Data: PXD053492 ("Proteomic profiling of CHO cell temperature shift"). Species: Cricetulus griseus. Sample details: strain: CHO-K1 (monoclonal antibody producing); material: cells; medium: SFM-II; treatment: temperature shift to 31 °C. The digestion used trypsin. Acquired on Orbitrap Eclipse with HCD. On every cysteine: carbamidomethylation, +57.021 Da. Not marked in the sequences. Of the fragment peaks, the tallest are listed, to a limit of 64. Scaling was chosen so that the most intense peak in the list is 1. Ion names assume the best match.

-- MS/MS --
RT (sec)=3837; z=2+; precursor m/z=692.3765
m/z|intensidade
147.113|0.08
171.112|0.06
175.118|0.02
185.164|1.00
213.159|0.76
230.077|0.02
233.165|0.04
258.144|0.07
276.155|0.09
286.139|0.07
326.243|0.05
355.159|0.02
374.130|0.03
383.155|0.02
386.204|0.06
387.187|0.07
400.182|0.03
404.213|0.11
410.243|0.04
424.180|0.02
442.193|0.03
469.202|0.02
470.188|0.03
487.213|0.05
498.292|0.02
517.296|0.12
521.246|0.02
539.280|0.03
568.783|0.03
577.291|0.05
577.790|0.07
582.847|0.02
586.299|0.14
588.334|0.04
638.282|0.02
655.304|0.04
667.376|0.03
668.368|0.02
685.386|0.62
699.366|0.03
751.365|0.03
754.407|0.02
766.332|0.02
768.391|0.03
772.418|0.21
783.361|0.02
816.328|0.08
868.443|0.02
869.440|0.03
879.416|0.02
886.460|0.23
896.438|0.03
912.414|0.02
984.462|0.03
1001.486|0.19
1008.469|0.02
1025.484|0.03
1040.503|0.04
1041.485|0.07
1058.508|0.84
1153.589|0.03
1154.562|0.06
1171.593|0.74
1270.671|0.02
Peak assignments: 147.113 y1 +K; 276.155 y2 +E; 404.213 y3 +Q; 517.296 y4 +L; 588.334 y5 +A; 685.386 y6 +P; 772.418 y7 +S; 886.460 y8 +N; 1001.486 y9 +D; 1058.508 y10 +G; 1171.593 y11 +L; 586.299 y11²⁺; 1270.671 y12 +V; 213.159 b2 +LV; 326.243 b3 +L; 498.292 b5 +GD; 699.366 b7 +NS; 258.144 y2-H2O; 386.204 y3-H2O; 387.187 y3-NH3; 667.376 y6-H2O; 754.407 y7-H2O; 868.443 y8-H2O; 869.440 y8-NH3; 984.462 y9-NH3; 1040.503 y10-H2O; 1041.485 y10-NH3; 521.246 y10-NH3²⁺; 1153.589 y11-H2O; 1154.562 y11-NH3; 577.291 y11-H2O²⁺; 577.790 y11-NH3²⁺; 185.164 a2; 171.112 LG internal; 230.077 DN internal; 286.139 LGD internal; 374.130 GDNS internal; 400.182 LGDN internal; 539.280 PALQE internal
Ranking:
  LVLGDNSPALQEK	confident
Elemental formula: C60H102N16O21
Precursor mass error: -1.5 ppm
Explained intensity: 89%
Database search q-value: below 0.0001
Protein's organism: Cricetulus griseus
Precursor neutral mass: 1382.738 Da